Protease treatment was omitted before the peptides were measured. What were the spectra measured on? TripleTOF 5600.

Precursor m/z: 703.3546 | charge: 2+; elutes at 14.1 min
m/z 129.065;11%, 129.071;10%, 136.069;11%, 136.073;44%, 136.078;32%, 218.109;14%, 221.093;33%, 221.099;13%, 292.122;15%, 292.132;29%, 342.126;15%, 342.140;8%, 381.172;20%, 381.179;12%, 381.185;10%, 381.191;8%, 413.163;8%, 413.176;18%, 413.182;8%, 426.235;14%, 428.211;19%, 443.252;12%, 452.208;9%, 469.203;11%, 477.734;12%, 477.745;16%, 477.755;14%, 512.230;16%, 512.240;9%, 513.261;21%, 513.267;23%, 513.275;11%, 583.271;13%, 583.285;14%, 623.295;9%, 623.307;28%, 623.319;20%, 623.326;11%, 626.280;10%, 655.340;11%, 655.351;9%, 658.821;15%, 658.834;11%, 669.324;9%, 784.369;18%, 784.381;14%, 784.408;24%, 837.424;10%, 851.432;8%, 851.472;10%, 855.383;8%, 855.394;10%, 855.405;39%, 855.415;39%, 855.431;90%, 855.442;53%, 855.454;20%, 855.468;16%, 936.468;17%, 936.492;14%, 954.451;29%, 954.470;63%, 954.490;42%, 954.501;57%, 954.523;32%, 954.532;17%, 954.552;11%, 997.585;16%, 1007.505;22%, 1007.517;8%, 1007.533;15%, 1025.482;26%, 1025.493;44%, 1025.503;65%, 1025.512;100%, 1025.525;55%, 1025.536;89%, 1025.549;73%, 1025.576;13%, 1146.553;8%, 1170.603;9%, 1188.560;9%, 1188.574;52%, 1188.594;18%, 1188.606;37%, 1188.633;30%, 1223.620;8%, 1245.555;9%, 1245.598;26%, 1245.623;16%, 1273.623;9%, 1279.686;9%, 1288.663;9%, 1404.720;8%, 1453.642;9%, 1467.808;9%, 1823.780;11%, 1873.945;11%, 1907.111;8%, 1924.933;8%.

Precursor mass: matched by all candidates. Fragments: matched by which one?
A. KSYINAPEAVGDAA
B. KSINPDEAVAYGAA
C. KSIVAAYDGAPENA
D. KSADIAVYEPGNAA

B.

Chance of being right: 0.99
Interpreted peaks:
| m/z | ion |
|---|---|
| 1025.525 | b10 |
| 954.490 | b9 |
| 855.415 | b8 |
| 136.078 | immonium Y |
| 623.307 | b12(2+) |
| 513.267 | b10(2+) |
| 428.211 | b8(2+) |
| 1188.594 | b11 |
| 936.468 | b9-H2O |
| 1245.623 | b12 |
| 477.745 | b9(2+) |
| 218.109 | y3 |
| 784.381 | b7 |
| 426.235 | b4-NH3 |
| 443.252 | b4 |
| 381.179 | y4 |
| 658.834 | b13(2+) |
| 655.340 | b6 |
| 837.424 | b8-H2O |
| 1170.603 | b11-H2O |
| 452.208 | y5 |
| 1007.517 | b10-H2O |